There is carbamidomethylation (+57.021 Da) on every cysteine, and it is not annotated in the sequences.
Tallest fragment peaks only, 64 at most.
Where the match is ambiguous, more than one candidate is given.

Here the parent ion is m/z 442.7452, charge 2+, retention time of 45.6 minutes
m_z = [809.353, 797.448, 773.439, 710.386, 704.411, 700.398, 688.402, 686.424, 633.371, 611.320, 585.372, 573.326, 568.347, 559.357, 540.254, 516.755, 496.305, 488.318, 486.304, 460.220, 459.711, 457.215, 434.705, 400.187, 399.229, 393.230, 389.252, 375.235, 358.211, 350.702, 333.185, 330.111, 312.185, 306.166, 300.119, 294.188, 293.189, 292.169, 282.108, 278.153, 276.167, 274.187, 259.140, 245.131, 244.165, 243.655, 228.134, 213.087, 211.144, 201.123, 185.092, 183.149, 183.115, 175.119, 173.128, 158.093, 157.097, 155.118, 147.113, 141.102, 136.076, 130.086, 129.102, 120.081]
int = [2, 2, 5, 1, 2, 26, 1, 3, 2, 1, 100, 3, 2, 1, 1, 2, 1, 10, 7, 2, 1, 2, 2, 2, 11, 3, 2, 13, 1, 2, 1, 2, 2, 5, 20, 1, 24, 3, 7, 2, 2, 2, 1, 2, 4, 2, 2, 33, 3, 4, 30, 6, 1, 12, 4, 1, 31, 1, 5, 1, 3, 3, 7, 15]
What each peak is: 175.119 (y1); 274.187 (y2); 375.235 (y3); 488.318 (y4); 585.372 (y5); 293.189 (y5^2); 700.398 (y6); 350.702 (y6^2); 797.448 (y7); 399.229 (y7^2); 185.092 (b2); 300.119 (b3); 158.093 (y1-NH3); 358.211 (y3-NH3); 568.347 (y5-NH3); 282.108 (b3-H2O); 157.097 (a2); 173.128 (int. TV-CO); 183.149 (int. PI-CO); 201.123 (int. TV); 211.144 (int. PI); 213.087 (int. PD)
Assignment: SPDPITVR
Probability correct: 99%
Modifications: none | Mass error: -0.5 ppm | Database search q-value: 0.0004 | From protein: Complement component c3-1 (C3, F8R8R0) | Protein's organism: Dicentrarchus labrax

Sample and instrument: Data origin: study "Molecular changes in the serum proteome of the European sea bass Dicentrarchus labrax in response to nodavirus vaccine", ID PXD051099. Biological source: Dicentrarchus labrax. Recorded for this sample: material: blood serum. The peptides result from digestion with trypsin. Recorded on Orbitrap Exploris 480.